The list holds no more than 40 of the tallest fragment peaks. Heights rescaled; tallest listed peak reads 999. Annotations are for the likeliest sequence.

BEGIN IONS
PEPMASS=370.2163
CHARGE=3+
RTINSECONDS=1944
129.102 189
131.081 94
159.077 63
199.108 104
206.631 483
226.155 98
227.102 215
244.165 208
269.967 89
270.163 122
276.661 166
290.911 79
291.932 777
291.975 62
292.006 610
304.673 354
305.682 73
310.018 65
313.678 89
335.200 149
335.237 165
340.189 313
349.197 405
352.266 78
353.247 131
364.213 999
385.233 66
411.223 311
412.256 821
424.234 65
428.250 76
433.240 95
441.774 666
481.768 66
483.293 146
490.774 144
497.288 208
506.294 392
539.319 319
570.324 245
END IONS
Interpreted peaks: y2 at 244.165; y4 at 412.256; y4 2+ at 206.631; y5 at 483.293; y6 at 570.324; y8 2+ at 385.233; y9 2+ at 441.774; y10 2+ at 506.294; b2 at 227.102; b3 at 340.189; b4 at 411.223; b5 at 539.319; b5 2+ at 270.163; b6 2+ at 313.678; b7 2+ at 349.197; b9 2+ at 433.240; b10 2+ at 481.768; y1-H2O at 129.102; y2-H2O at 226.155; y6-H2O 2+ at 276.661; y10-H2O 2+ at 497.288; b6-H2O 2+ at 304.673; b9-H2O 2+ at 424.234; a2 at 199.108; precursor-H2O 3+ at 364.213; int SA-CO at 131.081; int SA at 159.077
Leading candidate: PELAKSAPAPK 99%
Modifications: none
Monoisotopic mass: 1107.6288 Da
Matched intensity: 75%
Cleavages seen: 9 of 10
Source protein: Histone H2B type 1-L (H2BC13, Q99880)
Position in protein: 2-12
Neutral mass: 1107.627 Da
Residues the ladder does not order: P8-A9

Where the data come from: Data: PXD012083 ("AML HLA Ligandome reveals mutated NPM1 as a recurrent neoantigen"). The material is from Homo sapiens. Conditions of this sample: material: peripheral blood mononuclear cells; clinical group: acute myeloid leukemia; extract: HLA-bound peptides (immunoprecipitation). No protease was used to prepare these peptides. MS2 fragmentation method: CID.